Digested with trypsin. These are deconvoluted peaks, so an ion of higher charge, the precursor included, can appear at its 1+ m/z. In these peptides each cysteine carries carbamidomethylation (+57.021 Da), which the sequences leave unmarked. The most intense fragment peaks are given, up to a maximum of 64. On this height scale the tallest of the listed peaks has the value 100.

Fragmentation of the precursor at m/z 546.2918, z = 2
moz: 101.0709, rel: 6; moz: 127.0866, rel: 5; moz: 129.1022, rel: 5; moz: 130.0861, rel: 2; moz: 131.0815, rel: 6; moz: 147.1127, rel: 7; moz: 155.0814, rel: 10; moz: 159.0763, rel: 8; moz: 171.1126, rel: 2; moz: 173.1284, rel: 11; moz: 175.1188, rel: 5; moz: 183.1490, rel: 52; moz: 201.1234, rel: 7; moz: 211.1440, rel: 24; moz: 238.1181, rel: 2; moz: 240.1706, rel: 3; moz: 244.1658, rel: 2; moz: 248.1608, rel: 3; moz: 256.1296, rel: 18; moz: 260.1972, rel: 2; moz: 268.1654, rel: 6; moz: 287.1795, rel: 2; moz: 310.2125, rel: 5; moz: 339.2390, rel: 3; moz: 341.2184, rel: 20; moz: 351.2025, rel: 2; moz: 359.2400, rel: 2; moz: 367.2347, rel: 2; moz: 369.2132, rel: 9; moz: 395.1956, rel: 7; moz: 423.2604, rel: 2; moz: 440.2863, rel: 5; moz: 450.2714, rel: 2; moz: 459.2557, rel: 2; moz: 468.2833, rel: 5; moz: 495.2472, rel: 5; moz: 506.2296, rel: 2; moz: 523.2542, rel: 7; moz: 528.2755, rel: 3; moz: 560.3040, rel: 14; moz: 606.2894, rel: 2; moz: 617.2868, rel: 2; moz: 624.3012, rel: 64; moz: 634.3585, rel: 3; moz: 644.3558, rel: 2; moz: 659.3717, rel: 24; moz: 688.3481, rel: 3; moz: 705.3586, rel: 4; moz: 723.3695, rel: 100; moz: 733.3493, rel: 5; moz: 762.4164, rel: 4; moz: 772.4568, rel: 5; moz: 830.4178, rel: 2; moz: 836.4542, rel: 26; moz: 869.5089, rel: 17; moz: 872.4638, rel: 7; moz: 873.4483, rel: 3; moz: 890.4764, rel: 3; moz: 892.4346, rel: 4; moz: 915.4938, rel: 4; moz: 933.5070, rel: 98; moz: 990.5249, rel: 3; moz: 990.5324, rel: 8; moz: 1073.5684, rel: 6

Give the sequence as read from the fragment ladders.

A precursor at m/z 546.2918 with charge 2+ means a neutral mass of 1090.569 Da.

y series from the C-terminal end, starting value H2O + H+ (19.018):
y1 147.1127: +128.0949 = K
y2 248.1608: +101.0481 = T
y3 395.1956: +147.0348 = M(+15.99)
y4 523.2542: +128.0586 = Q
y5 624.3012: +101.0470 = T
y6 723.3695: +99.0683 = V
y7 836.4542: +113.0847 = L/I
y8 933.5070: +97.0528 = P
y9 990.5324: +57.0254 = G
What remains between the final y ion and the whole peptide (MH+)? 101.04 = T

b series, reading in from the N-terminus, initial value a proton (1.007):
b2 159.0763: +158.0690 = a mass that would fit A + S, or G + T
b3 256.1296: +97.0533 = P
b4 369.2132: +113.0836 = L/I
b5 468.2833: +99.0701 = V

Peptide match TGPIVTQM(ox)TK; calc. mass 1090.569 Da. The steps do not tell L from I, so the letters chosen there are not shown by the ladders.

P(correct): 99%
Annotation: Q immonium 101.0709, int(GP-CO) 127.0866, y1-H2O 129.1022, y1-NH3 130.0861, a2 131.0815, y1 147.1127, int(GP) 155.0814, b2 159.0763, int(VT-CO) 173.1284, int(PI-CO) 183.1490, int(VT) 201.1234, int(PI) 211.1440, b3-H2O 238.1181, y2 248.1608, b3 256.1296, int(GPI) 268.1654, int(PIV) 310.2125, a4 341.2184, b4-H2O 351.2025, int(GPIV) 367.2347, b4 369.2132, y3 395.1956, a5 440.2863, b5-H2O 450.2714, y4-CH4SO 459.2557, b5 468.2833, y4-NH3 506.2296, y4 523.2542, y5-CH4SO 560.3040, y5-H2O 606.2894, y5 624.3012, y6-CH4SO 659.3717, y6-H2O 705.3586, y6 723.3695, y7-CH4SO 772.4568, y7 836.4542, y8-CH4SO 869.5089, y8-H2O 915.4938, y8 933.5070, y9 990.5324